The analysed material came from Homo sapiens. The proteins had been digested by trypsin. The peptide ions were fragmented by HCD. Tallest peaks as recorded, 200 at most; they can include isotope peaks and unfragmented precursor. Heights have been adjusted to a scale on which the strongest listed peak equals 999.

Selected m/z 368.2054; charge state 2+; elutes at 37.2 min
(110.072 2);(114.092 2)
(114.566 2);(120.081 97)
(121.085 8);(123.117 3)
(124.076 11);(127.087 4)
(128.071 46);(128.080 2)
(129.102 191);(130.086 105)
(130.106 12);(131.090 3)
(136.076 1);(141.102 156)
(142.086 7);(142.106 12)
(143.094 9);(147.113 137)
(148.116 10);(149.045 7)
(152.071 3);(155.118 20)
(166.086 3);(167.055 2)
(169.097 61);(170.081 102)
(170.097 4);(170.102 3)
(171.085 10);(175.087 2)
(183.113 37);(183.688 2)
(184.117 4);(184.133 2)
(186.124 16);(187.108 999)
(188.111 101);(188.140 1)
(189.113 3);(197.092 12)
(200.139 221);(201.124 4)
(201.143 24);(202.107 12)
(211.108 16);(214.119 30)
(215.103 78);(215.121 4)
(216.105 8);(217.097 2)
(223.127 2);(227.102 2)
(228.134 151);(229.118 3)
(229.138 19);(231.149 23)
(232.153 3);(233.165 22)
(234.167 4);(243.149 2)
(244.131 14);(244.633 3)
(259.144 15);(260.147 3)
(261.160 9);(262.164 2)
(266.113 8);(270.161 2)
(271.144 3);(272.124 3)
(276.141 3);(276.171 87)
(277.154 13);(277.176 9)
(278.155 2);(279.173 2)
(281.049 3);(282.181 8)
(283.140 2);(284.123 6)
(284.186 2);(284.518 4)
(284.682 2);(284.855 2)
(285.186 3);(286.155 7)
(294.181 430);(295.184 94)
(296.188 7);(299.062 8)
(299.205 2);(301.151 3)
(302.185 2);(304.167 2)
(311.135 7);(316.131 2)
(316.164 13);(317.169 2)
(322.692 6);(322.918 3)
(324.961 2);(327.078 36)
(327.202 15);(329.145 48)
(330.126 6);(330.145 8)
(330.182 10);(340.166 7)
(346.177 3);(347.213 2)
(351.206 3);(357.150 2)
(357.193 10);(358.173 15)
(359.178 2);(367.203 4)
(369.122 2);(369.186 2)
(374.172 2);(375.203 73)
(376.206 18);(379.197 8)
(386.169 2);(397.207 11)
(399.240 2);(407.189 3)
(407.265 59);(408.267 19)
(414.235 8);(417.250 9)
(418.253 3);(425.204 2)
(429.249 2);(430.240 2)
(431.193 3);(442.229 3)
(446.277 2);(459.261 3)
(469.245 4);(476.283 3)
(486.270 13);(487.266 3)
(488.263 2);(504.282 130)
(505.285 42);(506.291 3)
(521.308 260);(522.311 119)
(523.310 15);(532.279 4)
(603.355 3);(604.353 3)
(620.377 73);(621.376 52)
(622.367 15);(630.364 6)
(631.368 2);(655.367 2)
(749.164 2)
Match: N(+0.98)VNIFK (secure, 99%)
Elemental formula: C34H54N8O10; Calculated monoisotopic mass: 734.3963 Da; Precursor error: -0.1 ppm; Cleavages seen: 5 of 5; From protein: L-lactate dehydrogenase A chain (LDHA, P00338); Species: Homo sapiens; Precursor neutral mass: 734.396 Da; Stretches of unproven order: none
Fragment assignments:
mz,ion
187.11,a2
294.18,y2
521.31,y4
200.14,internal NI-28
129.10,y1-18
228.13,internal NI
147.11,y1
504.28,y4-17
522.31,y4 iso1
130.09,y1-17
188.11,a2 iso1
120.08,Imm-F
295.18,y2 iso1
276.17,y2-18
215.10,b2
375.20,internal NIF
620.38,y5
407.27,y3
621.38,y5 iso1
329.15,b3
505.29,y4-17 iso1
214.12,internal VN
201.14,internal NI-28 iso1
229.14,internal NI iso1
408.27,y3 iso1
376.21,internal NIF iso1
186.12,internal VN-28
327.20,internal VNI
523.31,y4 iso2
277.15,y2-17
130.11,y1-18 iso1
197.09,b2-18
148.12,y1 iso1
261.16,y4(2+)
277.18,y2-18 iso1
414.24,a4
121.09,Imm-F iso1
216.11,b2 iso1
330.15,b3 iso1
311.14,b3-18
296.19,y2 iso2
215.12,internal VN iso1
131.09,y1-17 iso1
603.36,y5-17
301.15,a3
506.29,y4-17 iso2
442.23,b4
189.11,a2 iso2
604.35,y5-17 iso1
278.16,y2-17 iso1
425.20,b4-17